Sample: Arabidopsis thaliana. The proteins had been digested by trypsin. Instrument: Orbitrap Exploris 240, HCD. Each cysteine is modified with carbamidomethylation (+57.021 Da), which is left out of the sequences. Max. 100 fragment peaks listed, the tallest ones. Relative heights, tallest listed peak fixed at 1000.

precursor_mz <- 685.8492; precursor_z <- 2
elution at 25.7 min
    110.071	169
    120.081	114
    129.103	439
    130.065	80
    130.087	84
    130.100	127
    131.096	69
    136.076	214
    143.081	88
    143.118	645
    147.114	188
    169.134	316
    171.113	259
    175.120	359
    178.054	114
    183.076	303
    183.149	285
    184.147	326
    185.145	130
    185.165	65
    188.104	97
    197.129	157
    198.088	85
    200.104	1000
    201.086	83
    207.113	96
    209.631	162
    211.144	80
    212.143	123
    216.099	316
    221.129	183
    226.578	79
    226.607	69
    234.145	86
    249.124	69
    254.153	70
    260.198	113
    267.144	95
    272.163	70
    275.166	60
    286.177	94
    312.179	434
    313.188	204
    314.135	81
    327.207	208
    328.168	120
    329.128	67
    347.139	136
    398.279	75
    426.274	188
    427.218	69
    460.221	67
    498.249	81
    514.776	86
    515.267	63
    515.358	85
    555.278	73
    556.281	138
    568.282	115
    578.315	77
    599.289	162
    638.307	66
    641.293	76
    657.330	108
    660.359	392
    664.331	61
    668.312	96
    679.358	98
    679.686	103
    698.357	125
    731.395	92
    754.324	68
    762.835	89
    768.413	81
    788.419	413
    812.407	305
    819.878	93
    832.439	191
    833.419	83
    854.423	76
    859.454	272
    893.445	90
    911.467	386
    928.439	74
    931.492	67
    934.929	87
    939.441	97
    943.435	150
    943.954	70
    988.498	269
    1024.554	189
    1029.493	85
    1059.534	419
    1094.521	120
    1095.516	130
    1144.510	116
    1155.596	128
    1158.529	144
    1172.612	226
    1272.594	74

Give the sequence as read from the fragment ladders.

From precursor m/z 685.8492 and charge 2+, the neutral mass comes to 1369.684 Da.

y series from the C-terminal end, starting value H2O + H+ (19.018):
y1 175.120: +156.102 = R
y2 312.179: +137.059 = H
y? 498.249: +186.070 = a gap consistent with W, or A + D, or E + G
y? 599.289: +101.040 = T
y? 698.357: +99.068 = V
y? 812.407: +114.050 = N
y? 911.467: +99.060 = V
y? 1024.554: +113.087 = L/I
y? 1155.596: +131.042 = M
Beyond the last y ion, up to the whole peptide (MH+): 215.10 = a gap consistent with N + T, or Q + S

b series read N-terminus first; origin at a proton (1.007):
b2 216.099: +215.092 = a gap consistent with N + T, or Q + S
b3 347.139: +131.040 = M
b4 460.221: +113.082 = L/I

Partial sequence: [gap 215.092]MLVNVT[gap 186.070]HR. Leu and Ile weigh the same, so both are written L.

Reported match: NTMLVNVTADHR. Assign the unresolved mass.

The gap of 215.092 is NT, calculated 215.091.
The gap of 186.070 is AD, calculated 186.064.
Calculated mass 1369.677 Da; observed 1369.684 Da.

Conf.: very high, 99%
Annotation: [(110.07, "H immonium"), (175.12, "y_1"), (188.10, "a_2"), (198.09, "b_2-H2O"), (216.10, "b_2"), (254.15, "internal-VTA-H2O"), (272.16, "internal-VTA"), (312.18, "y_2"), (313.19, "internal-VNV"), (329.13, "b_3-H2O"), (347.14, "b_3"), (426.27, "internal-LVNV"), (460.22, "b_4"), (498.25, "y_4"), (599.29, "y_5"), (698.36, "y_6"), (812.41, "y_7"), (911.47, "y_8"), (1024.55, "y_9"), (1155.60, "y_10")]